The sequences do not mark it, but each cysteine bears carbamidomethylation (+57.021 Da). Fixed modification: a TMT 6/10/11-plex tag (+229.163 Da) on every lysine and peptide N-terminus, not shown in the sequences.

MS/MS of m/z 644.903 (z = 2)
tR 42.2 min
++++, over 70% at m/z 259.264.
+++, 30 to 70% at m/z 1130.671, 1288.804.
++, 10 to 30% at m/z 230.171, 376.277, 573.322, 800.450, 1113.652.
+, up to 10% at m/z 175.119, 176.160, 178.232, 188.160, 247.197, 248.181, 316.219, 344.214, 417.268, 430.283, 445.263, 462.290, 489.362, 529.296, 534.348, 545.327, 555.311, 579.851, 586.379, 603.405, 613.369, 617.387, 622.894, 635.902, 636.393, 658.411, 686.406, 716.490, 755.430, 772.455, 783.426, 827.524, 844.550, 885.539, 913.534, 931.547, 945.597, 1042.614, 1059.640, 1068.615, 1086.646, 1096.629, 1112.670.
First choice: NTQLNLK, 0.99
Chemical formula: C51[13C]8H103N13[15N]2O16
Cleavages seen: 6 of 6
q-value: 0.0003
Species: Bacillus subtilis
Residues the ladder does not order: none
Annotation:
mz,ion
376.277,y1 +K
489.362,y2 +L
603.405,y3 +N
716.490,y4 +L
844.550,y5 +Q
945.597,y6 +T
344.214,b1 +N
445.263,b2 +T
573.322,b3 +Q
686.406,b4 +L
800.450,b5 +N
913.534,b6 +L
586.379,y3-NH3
827.524,y5-NH3
555.311,b3-H2O
783.426,b5-NH3
316.219,a1
417.268,a2
545.327,a3
658.411,a4
772.455,a5
885.539,a6
635.902,precursor-H2O++
636.393,precursor-NH3++
1288.804,precursor
230.171,intact tag

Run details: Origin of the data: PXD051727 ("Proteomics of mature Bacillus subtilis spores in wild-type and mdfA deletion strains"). This one is from Bacillus subtilis PY79. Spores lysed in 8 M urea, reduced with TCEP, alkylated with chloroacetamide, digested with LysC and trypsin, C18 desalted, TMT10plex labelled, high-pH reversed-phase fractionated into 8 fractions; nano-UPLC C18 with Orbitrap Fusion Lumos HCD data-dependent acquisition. Conditions of this sample: strain: PY79; material: mature spores; extract: high pH reversed-phase peptide fraction; fraction: 6. Protease for the digest: trypsin.